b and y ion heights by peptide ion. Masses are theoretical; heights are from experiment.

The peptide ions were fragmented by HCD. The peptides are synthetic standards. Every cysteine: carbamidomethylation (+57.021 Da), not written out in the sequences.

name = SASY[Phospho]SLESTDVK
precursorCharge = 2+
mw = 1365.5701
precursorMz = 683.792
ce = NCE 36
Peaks
(1208.508 250) "y(10)"
(1121.476 230) "y(9)"
(878.447 999) "y(8)"
(791.415 400) "y(7)"
(678.330 629) "y(6)"
(604.758 90) "y(10)²⁺"
(576.170 10) "b(5)"
(549.288 789) "y(5)"
(489.138 80) "b(4)"
(462.256 270) "y(4)"
(361.208 240) "y(3)"
(246.181 719) "y(2)"
(246.108 170) "b(3)"
(159.076 659) "b(2)"
(147.113 509) "y(1)"
END

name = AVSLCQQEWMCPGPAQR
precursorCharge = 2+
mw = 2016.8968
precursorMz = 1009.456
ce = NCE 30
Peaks
(1647.682 80) "y(13)"
(1487.652 110) "y(12)"
(1359.593 150) "y(11)"
(1233.539 50) "b(10)"
(1231.535 210) "y(10)"
(1102.492 420) "y(9)"
(916.413 460) "y(8)"
(787.377 30) "b(7)"
(785.372 609) "y(7)"
(659.318 20) "b(6)"
(625.342 999) "y(6)"
(531.260 30) "b(5)"
(528.289 100) "y(5)"
(471.267 120) "y(4)"
(371.229 20) "b(4)"
(303.178 80) "y(2)"
(258.145 150) "b(3)"
(175.119 110) "y(1)"
(171.113 110) "b(2)"
END

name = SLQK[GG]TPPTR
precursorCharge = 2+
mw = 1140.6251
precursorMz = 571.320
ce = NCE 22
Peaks
(941.516 20) "y(7)"
(813.458 40) "y(6)"
(672.367 70) "b(5)"
(571.320 999) "y(5)"
(471.262 90) "y(7)²⁺"
(470.272 130) "y(4)"
(329.182 20) "b(3)"
(201.123 10) "b(2)"
END

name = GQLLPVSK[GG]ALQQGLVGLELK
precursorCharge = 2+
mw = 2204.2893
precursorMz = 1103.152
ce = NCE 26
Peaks
(1794.048 420) "y(16)"
(1646.959 80) "b(15)"
(1597.927 110) "y(14)"
(1547.890 40) "b(14)"
(1510.895 50) "y(13)"
(1268.757 180) "y(12)"
(1249.726 60) "b(11)"
(1197.720 130) "y(11)"
(1121.668 60) "b(10)"
(1084.636 140) "y(10)"
(1010.612 70) "y(18)²⁺"
(1008.584 60) "b(9)"
(956.578 120) "y(9)"
(954.070 210) "y(17)²⁺"
(937.547 80) "b(8)"
(897.528 999) "y(16)²⁺"
(828.519 130) "y(8)"
(799.467 40) "y(14)²⁺"
(658.413 70) "y(6)"
(608.377 50) "b(6)"
(559.345 210) "y(5)"
(412.255 170) "b(4)"
(389.239 70) "y(3)"
(299.171 559) "b(3)"
(260.197 40) "y(2)"
(186.087 150) "b(2)"
END

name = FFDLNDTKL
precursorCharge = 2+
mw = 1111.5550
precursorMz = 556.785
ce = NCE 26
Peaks
(965.494 250) "y(8)"
(853.373 20) "b(7)"
(818.425 999) "y(7)"
(752.325 30) "b(6)"
(703.398 190) "y(6)"
(637.298 10) "b(5)"
(590.314 190) "y(5)"
(523.255 20) "b(4)"
(491.237 10) "b(8)²⁺"
(483.251 50) "y(8)²⁺"
(476.271 60) "y(4)"
(410.171 290) "b(3)"
(361.245 150) "y(3)"
(295.144 320) "b(2)"
(260.197 100) "y(2)"
(132.102 30) "y(1)"
END

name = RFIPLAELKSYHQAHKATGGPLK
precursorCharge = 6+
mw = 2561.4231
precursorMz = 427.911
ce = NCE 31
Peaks
(979.568 30) "y(10)"
(908.531 40) "y(9)"
(868.484 40) "y(16)²⁺"
(811.942 70) "y(15)²⁺"
(771.472 80) "y(8)"
(747.894 170) "y(14)²⁺"
(704.378 50) "y(13)²⁺"
(683.713 90) "y(19)³⁺"
(646.018 160) "y(18)³⁺"
(643.377 220) "y(7)"
(622.847 100) "y(12)²⁺"
(622.339 30) "y(17)³⁺"
(597.993 30) "b(15)³⁺"
(579.325 90) "y(16)³⁺"
(572.340 150) "y(6)"
(554.317 50) "y(11)²⁺"
(541.630 50) "y(15)³⁺"
(498.932 30) "y(14)³⁺"
(490.288 50) "y(10)²⁺"
(471.293 110) "y(5)"
(469.921 10) "y(13)³⁺"
(454.769 70) "y(9)²⁺"
(417.261 519) "b(3)"
(415.567 20) "y(12)³⁺"
(414.271 40) "y(4)"
(386.240 50) "y(8)²⁺"
(357.250 60) "y(3)"
(304.177 999) "b(2)"
(260.197 70) "y(2)"
(147.113 330) "y(1)"
END

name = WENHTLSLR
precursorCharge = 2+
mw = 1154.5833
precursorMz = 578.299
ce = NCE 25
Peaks
(981.479 70) "b(8)"
(969.511 130) "y(8)"
(868.395 20) "b(7)"
(840.469 629) "y(7)"
(781.363 80) "b(6)"
(726.426 330) "y(6)"
(668.279 110) "b(5)"
(589.367 500) "y(5)"
(567.231 180) "b(4)"
(488.319 200) "y(4)"
(485.259 350) "y(8)²⁺"
(430.172 100) "b(3)"
(420.738 999) "y(7)²⁺"
(375.235 180) "y(3)"
(363.716 80) "y(6)²⁺"
(316.129 340) "b(2)"
(288.203 40) "y(2)"
(175.119 140) "y(1)"
END

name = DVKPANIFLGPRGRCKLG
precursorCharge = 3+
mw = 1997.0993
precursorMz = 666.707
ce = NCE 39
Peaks
(1113.631 10) "y(10)"
(1000.547 20) "y(9)"
(892.509 70) "y(16)²⁺"
(828.462 999) "y(15)²⁺"
(779.935 170) "y(14)²⁺"
(744.417 120) "y(13)²⁺"
(690.372 40) "y(6)"
(687.395 50) "y(12)²⁺"
(630.853 60) "y(11)²⁺"
(557.319 30) "y(10)²⁺"
(500.777 30) "y(9)²⁺"
(472.266 20) "y(8)²⁺"
(317.218 20) "y(3)"
(215.103 10) "b(2)"
(189.123 30) "y(2)"
END